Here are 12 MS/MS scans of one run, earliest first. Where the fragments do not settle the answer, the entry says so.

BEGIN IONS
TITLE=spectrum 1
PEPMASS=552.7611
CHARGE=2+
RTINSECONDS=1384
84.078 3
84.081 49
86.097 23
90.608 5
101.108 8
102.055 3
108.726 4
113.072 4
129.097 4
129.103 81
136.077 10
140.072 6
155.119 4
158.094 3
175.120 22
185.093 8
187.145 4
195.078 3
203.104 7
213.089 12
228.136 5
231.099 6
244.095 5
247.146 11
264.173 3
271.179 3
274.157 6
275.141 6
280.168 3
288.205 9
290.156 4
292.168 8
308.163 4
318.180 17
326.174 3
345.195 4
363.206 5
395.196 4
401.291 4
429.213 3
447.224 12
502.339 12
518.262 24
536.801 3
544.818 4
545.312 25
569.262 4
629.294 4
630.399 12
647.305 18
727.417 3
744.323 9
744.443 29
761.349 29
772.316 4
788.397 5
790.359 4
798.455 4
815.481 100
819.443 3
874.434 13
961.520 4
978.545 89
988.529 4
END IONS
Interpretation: ETLNEAEE[Methyl]R
Probability correct: 85%
Mods: methylation on E8
Bonds covered: 7 of 8
Protein match: Ribosome-recycling factor (frr, A0A0H5B560)
Peak assignments: y1 = 175.120; y2 = 318.180; y3 = 447.224; y4 = 518.262; y5 = 647.305; y6 = 761.349; y7 = 874.434; b2 = 231.099; y1-17 = 158.094; y3-18 = 429.213; y5-18 = 629.294; y6-17 = 744.323; b2-18 = 213.089; b3-18 = 326.174; b5-18 = 569.262; a1 = 102.055; a2 = 203.104; imm. L/I = 86.097

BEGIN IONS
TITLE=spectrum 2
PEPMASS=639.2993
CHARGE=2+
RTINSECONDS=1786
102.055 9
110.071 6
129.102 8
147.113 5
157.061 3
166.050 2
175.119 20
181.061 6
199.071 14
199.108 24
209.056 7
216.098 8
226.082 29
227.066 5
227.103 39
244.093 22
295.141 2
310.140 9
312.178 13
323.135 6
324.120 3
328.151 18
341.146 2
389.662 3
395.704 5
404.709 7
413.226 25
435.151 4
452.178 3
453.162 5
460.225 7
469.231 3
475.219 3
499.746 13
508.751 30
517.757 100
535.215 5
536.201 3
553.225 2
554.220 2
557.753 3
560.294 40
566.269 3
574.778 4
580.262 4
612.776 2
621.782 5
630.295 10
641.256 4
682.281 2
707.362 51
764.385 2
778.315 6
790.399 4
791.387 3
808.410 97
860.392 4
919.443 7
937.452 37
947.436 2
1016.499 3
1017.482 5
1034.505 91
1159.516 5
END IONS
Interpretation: ENPETFFTHR
Probability correct: 99%
Mods: none
Bonds covered: 9 of 9
Peak assignments: y1 = 175.119; y2 = 312.178; y3 = 413.226; y4 = 560.294; y5 = 707.362; y6 = 808.410; y6(2+) = 404.709; y7 = 937.452; y7(2+) = 469.231; y8 = 1034.505; y8(2+) = 517.757; y9(2+) = 574.778; b2 = 244.093; b3 = 341.146; y6-18 = 790.399; y6-17 = 791.387; y6-18(2+) = 395.704; y7-18 = 919.443; y7-18(2+) = 460.225; y8-18 = 1016.499; y8-17 = 1017.482; y8-18(2+) = 508.751; y9-17(2+) = 566.269; b2-18 = 226.082; b2-17 = 227.066; b3-18 = 323.135; b3-17 = 324.120; b4-18 = 452.178; b4-17 = 453.162; b5-18 = 553.225; a1 = 102.055; a2 = 216.098; parent-18(2+) = 630.295; int(PE-28) = 199.108; int(PE) = 227.103; int(PET-18) = 310.140; int(PET) = 328.151; int(PETF) = 475.219; imm. H = 110.071

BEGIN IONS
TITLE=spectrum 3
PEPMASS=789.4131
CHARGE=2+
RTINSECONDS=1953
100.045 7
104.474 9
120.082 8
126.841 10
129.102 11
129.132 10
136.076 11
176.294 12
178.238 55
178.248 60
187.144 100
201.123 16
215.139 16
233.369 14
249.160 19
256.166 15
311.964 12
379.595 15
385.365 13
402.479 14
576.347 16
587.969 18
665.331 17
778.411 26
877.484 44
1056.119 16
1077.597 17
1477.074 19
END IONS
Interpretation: TIDGNTVVLNGTVM[Oxidation]K
Probability correct: 90%
Mods: oxidation on M14
Bonds covered: 5 of 14
Peak assignments: y6 = 665.331; y7 = 778.411; y8 = 877.484; y10 = 1077.597; b2 = 215.139; y1-18 = 129.102; a2 = 187.144

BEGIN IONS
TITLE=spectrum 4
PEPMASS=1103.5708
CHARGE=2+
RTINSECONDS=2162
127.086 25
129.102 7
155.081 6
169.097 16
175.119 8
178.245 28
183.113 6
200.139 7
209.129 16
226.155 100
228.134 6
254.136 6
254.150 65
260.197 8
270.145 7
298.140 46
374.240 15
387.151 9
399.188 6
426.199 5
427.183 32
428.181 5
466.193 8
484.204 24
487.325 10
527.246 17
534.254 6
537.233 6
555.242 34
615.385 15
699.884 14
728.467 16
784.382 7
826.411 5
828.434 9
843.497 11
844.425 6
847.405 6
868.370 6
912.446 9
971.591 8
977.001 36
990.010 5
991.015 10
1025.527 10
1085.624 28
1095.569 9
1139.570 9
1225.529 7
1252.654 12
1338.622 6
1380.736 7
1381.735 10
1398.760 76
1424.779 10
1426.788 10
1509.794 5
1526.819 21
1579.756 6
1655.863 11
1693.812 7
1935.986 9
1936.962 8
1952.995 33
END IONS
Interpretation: [Delta:H(2)C(2)]-QVPAEEGAPTDNKDIQLNLK
Probability correct: 90%
Mods: an acetaldehyde adduct on the N-terminus
Bonds covered: 13 of 19
Peak assignments: y2 = 260.197; y3 = 374.240; y4 = 487.325; y5 = 615.385; y6 = 728.467; y7 = 843.497; y8 = 971.591; y9 = 1085.624; y12 = 1398.760; y12(2+) = 699.884; y14 = 1526.819; y15 = 1655.863; y15(2+) = 828.434; y18 = 1952.995; y18(2+) = 977.001; b1 = 155.081; b2 = 254.150; y1-18 = 129.102; y12-17 = 1381.735; y14-17 = 1509.794; b5-17 = 534.254; a1 = 127.086; a2 = 226.155; int(PA) = 169.097; int(LN-28) = 200.139; int(LN) = 228.134; int(APT) = 270.145; int(PAE) = 298.140; int(AEEG) = 387.151; int(PAEE) = 427.183; int(PTDN) = 428.181; int(PAEEG) = 484.204; int(PAEEGA) = 555.242

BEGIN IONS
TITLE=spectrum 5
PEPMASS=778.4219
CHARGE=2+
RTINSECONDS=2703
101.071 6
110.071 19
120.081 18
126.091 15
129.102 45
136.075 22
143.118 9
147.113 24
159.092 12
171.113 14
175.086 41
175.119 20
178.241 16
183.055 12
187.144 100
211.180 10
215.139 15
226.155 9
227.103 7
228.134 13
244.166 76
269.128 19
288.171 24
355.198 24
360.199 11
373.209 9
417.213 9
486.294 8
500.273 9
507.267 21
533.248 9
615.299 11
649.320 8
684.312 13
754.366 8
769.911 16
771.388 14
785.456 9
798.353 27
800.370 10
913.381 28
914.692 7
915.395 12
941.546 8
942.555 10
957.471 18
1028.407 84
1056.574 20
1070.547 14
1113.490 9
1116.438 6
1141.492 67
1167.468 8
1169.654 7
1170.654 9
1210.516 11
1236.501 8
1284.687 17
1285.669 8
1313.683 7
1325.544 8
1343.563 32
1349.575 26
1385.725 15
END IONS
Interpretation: [Acetyl]-KTDIDGVWIIEPK
Probability correct: 90%
Mods: acetylation on the N-terminus
Bonds covered: 11 of 12
Peak assignments: y1 = 147.113; y2 = 244.166; y3 = 373.209; y4 = 486.294; y6 = 785.456; y8 = 941.546; y9 = 1056.574; y10 = 1169.654; y11 = 1284.687; y12 = 1385.725; b1 = 171.113; b4 = 500.273; b5 = 615.299; b7 = 771.388; b8 = 957.471; b9 = 1070.547; y1-18 = 129.102; y2-18 = 226.155; y3-18 = 355.198; b7-17 = 754.366; a1 = 143.118; parent-17(2+) = 769.911; imm. W = 159.092; y8 isotope = 942.555; y10 isotope = 1170.654

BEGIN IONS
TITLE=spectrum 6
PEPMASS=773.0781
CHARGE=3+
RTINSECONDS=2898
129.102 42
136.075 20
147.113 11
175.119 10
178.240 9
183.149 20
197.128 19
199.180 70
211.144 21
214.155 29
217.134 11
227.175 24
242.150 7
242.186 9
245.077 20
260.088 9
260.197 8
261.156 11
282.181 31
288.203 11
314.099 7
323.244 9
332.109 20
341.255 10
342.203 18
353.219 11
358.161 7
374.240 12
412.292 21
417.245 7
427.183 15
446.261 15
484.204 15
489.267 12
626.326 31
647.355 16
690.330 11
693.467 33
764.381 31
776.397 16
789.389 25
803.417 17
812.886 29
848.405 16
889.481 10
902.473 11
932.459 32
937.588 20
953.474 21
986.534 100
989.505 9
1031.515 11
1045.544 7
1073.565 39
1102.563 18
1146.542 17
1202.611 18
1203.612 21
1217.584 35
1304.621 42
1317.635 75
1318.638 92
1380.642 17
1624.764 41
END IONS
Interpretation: KLVAPLAPFYADELYHDLGGK
Probability correct: 99%
Mods: none
Bonds covered: 16 of 20
Protein match: Isoleucine--tRNA ligase (ileS, A0AAD1BKA8)
Peak assignments: y1 = 147.113; y3 = 261.156; y4 = 374.240; y5 = 489.267; y6 = 626.326; y7 = 789.389; y8 = 902.473; y9 = 1031.515; y10 = 1146.542; y11 = 1217.584; y12 = 1380.642; y14 = 1624.764; y14(2+) = 812.886; y15(2+) = 848.405; y17(2+) = 953.474; b2 = 242.186; b3 = 341.255; b4 = 412.292; b7 = 693.467; b9 = 937.588; y1-18 = 129.102; b3-18 = 323.244; int(APL) = 282.181; int(APLA) = 353.219; int(DEL) = 358.161; imm. Y = 136.075

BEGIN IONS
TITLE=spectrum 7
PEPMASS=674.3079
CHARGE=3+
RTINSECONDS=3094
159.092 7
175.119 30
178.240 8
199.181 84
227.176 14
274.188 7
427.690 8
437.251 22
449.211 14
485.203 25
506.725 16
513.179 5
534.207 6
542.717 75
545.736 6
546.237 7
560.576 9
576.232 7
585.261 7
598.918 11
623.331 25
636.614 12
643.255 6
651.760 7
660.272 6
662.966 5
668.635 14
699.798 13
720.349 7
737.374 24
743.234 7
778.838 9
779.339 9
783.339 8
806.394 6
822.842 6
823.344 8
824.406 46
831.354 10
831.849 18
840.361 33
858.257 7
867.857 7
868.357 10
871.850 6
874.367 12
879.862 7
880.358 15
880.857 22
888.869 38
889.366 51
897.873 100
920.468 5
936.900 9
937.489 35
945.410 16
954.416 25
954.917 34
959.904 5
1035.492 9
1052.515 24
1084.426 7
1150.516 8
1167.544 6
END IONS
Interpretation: LIDNFVNDDLSNWYVR plus a calcium ion in place of two protons (+37.947 Da), site not determined
Probability correct: 90%
Protein match: Isoleucine--tRNA ligase (ileS, A0AAD1BKA8)
Peak assignments: y1 = 175.119; y2 = 274.188; y3 = 437.251; y4 = 623.331; y5 = 737.374; y6 = 824.406; y7 = 937.489; y8 = 1052.515; y10(2+) = 660.272; y12(2+) = 783.339; y13(2+) = 840.361; y13(3+) = 560.576; y14(2+) = 897.873; y14(3+) = 598.918; y15(2+) = 954.416; y15(3+) = 636.614; b2 = 227.176; b9 = 1084.426; y5-17 = 720.349; y6-18 = 806.394; y7-17 = 920.468; y8-17 = 1035.492; y10-17(2+) = 651.760; y13-18(2+) = 831.354; y13-17(2+) = 831.849; y14-18(2+) = 888.869; y14-17(2+) = 889.366; y15-18(2+) = 945.410; a2 = 199.181; parent-17(3+) = 668.635; imm. W = 159.092; y15(2+) isotope = 954.917

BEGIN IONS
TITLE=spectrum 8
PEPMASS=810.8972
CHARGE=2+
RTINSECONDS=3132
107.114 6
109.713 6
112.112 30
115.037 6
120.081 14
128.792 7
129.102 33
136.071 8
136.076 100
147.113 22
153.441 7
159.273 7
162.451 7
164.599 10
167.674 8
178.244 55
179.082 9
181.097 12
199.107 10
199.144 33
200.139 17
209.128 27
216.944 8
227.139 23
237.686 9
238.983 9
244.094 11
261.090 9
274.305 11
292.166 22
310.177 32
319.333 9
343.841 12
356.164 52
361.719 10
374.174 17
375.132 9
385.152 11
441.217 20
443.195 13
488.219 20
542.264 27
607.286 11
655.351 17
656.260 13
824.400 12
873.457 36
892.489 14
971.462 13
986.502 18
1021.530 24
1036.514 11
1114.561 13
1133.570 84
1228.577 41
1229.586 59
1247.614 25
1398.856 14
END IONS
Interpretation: [Delta:H(2)C(2)]-LSM[Oxidation]NPYAFITMYK
Probability correct: 90%
Mods: an acetaldehyde adduct on the N-terminus and oxidation on M3
Bonds covered: 10 of 12
Peak assignments: y1 = 147.113; y2 = 310.177; y3 = 441.217; y4 = 542.264; y5 = 655.351; y7 = 873.457; y8 = 1036.514; y9 = 1133.570; y10 = 1247.614; b2 = 227.139; b3 = 374.174; b4 = 488.219; y1-18 = 129.102; y2-18 = 292.166; b2-18 = 209.128; b3-18 = 356.164; a1 = 112.112; a2 = 199.144; imm. F = 120.081; imm. Y = 136.076

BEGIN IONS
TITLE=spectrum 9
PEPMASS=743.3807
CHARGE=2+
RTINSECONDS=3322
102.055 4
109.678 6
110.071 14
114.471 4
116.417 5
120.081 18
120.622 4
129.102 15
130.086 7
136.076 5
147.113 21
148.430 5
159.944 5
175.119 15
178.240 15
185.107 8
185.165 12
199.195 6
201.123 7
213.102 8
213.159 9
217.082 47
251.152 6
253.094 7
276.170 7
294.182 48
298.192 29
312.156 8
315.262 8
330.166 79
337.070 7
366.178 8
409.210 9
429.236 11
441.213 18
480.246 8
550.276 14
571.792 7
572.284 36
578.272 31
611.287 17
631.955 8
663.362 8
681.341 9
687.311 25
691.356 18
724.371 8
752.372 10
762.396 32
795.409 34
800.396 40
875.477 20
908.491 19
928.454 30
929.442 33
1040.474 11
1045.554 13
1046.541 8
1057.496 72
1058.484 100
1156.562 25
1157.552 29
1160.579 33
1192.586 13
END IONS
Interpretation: [Delta:H(2)C(2)]-LWDHLAIMADFK
Probability correct: 85%
Mods: an acetaldehyde adduct on the N-terminus
Bonds covered: 10 of 11
Peak assignments: y1 = 147.113; y2 = 294.182; y3 = 409.210; y4 = 480.246; y5 = 611.287; y6 = 724.371; y7 = 795.409; y8 = 908.491; y9 = 1045.554; y10 = 1160.579; b3 = 441.213; b4 = 578.272; b5 = 691.356; b6 = 762.396; b7 = 875.477; b10 = 1192.586; y1-18 = 129.102; y1-17 = 130.086; y2-18 = 276.170; y10-18(2+) = 571.792; y10-17(2+) = 572.284; b7-18(2+) = 429.236; a2 = 298.192; a4 = 550.276; a5 = 663.362; int(DHL) = 366.178; imm. H = 110.071; imm. F = 120.081

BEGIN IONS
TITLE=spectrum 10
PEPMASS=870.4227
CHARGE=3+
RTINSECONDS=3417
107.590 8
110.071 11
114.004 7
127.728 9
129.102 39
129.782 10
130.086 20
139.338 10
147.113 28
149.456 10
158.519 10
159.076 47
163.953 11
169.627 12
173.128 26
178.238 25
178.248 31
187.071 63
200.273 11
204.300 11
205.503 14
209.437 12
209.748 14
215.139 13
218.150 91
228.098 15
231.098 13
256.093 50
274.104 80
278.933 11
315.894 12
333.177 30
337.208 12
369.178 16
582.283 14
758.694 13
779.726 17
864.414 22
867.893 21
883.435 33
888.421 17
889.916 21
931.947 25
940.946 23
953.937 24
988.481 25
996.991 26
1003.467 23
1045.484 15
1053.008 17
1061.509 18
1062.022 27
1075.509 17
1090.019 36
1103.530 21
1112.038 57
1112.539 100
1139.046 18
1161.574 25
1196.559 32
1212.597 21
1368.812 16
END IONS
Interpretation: DASLTEINPLVITEQDELSAVDAK, carrying a calcium ion in place of two protons (+37.947 Da) at an undetermined site
Probability correct: 40%
Peak assignments: y1 = 147.113; y2 = 218.150; y3 = 333.177; y16(2+) = 883.435; y18(2+) = 996.991; y19(2+) = 1061.509; y20(2+) = 1112.038; b2 = 187.071; b3 = 274.104; y1-18 = 129.102; y1-17 = 130.086; y17-17(2+) = 931.947; y18-17(2+) = 988.481; y19-17(2+) = 1053.008; y20-17(2+) = 1103.530; b3-18 = 256.093; b4-18 = 369.178; a2 = 159.076; parent-18(3+) = 864.414; int(LT) = 215.139; int(TE) = 231.098; y20(2+) isotope = 1112.539

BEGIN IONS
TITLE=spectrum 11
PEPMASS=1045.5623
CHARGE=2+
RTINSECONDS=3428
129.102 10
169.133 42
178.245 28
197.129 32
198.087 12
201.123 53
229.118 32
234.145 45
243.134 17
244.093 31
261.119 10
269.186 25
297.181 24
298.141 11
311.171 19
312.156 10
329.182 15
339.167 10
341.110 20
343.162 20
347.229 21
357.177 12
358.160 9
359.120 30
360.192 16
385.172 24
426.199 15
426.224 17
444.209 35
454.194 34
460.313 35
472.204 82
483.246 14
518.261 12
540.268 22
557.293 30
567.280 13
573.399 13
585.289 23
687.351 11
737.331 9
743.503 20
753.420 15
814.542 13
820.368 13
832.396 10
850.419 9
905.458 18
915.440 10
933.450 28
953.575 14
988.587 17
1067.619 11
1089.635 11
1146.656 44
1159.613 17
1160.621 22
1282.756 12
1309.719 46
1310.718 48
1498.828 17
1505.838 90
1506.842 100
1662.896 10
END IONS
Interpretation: DIEGGLPVYGTC[Propionamide]AGLILLSK
Probability correct: 90%
Mods: propionamide on C12
Bonds covered: 14 of 19
Protein match: Pyridoxal 5'-phosphate synthase subunit PdxT (pdxT, A0A0S3UJW0)
Peak assignments: y2 = 234.145; y3 = 347.229; y4 = 460.313; y5 = 573.399; y7 = 743.503; y8 = 814.542; y9 = 988.587; y10 = 1089.635; y11 = 1146.656; y12 = 1309.719; y14 = 1505.838; y14(2+) = 753.420; b2 = 229.118; b3 = 358.160; b5 = 472.204; b6 = 585.289; y1-18 = 129.102; b5-18 = 454.194; b6-18 = 567.280; a2 = 201.123; a5 = 444.209; a6 = 557.293; int(EGG) = 244.093; int(IEGG) = 357.177; int(PVY) = 360.192; int(PVYGT) = 518.261; y12 isotope = 1310.718; y14 isotope = 1506.842

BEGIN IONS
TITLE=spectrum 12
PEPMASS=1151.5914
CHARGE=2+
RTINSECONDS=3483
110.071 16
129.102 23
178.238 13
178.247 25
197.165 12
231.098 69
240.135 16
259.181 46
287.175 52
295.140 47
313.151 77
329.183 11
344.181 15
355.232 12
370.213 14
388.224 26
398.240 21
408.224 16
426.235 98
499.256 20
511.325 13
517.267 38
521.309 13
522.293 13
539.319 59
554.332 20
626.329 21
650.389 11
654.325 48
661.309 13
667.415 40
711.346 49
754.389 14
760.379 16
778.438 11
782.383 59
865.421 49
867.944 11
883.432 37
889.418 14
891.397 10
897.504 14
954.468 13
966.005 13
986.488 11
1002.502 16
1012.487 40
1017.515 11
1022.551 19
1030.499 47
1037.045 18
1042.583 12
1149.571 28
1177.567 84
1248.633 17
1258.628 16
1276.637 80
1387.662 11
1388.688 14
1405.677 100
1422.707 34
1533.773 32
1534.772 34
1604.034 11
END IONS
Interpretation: [Delta:H(2)C(2)]-FLTEHGATFFVEKPSQLLPD
Probability correct: 90%
Mods: an acetaldehyde adduct on the N-terminus
Bonds covered: 14 of 19
Peak assignments: y2 = 231.098; y3 = 344.181; y8 = 897.504; b2 = 287.175; b3 = 388.224; b4 = 517.267; b5 = 654.325; b6 = 711.346; b7 = 782.383; b8 = 883.432; b9 = 1030.499; b10 = 1177.567; b11 = 1276.637; b12 = 1405.677; b13 = 1533.773; b3-18 = 370.213; b4-18 = 499.256; b8-18 = 865.421; b9-18 = 1012.487; b11-18 = 1258.628; b12-18 = 1387.662; a2 = 259.181; a5 = 626.329; a7 = 754.389; a9 = 1002.502; a10 = 1149.571; int(PSQ-18) = 295.140; int(PSQ) = 313.151; int(SQL) = 329.183; int(QLL) = 355.232; int(PSQL) = 426.235; int(PSQLL) = 539.319; imm. H = 110.071; b13 isotope = 1534.772

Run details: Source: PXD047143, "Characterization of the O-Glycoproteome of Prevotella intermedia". The sample under study is from Prevotella intermedia ATCC 25611 = DSM 20706. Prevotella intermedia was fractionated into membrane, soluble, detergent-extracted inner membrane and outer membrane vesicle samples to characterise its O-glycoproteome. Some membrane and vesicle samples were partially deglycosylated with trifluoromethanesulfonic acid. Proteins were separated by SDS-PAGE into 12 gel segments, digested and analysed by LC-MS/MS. Sample details: strain: ATCC 25611. The enzyme used for digestion was trypsin. Instrument and fragmentation method: Orbitrap Fusion Lumos, HCD.